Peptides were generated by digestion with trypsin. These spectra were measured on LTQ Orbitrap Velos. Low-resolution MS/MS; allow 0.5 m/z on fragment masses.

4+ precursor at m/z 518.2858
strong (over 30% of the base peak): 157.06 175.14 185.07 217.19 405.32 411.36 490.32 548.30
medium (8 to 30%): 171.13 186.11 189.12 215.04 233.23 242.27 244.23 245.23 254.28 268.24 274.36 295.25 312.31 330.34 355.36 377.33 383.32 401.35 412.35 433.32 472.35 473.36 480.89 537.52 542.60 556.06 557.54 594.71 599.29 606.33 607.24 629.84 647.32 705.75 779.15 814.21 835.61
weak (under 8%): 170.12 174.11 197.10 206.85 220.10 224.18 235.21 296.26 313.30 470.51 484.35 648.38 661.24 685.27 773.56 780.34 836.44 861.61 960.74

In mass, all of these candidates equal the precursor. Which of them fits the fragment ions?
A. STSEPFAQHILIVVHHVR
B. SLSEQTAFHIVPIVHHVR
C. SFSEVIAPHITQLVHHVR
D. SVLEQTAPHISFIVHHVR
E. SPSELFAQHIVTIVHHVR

Candidate E: SPSELFAQHIVTIVHHVR. Matched ions (b and y): 11 for A, 11 for B, 11 for C, 9 for D and 22 for E.

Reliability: 99%
Peak assignments: b2 (185.07), b9-H2O^2 (490.32), y3 (411.36), y4 (548.30), y1 (175.14), a2 or y1-H2O (157.06), y14^3 (557.54), y5 (647.32), y2 (274.36), y8^2 (480.89), b4 (401.35), y13^2 (779.15), y10^2 (606.33), y14^2 (835.61), y3 M+1 (412.35), y12^2 (705.75), y9^2 (537.52), b10^2 (556.06), a3 (244.23), y7 (861.61), y5 M+1 (648.38), y8 (960.74), b6 (661.24)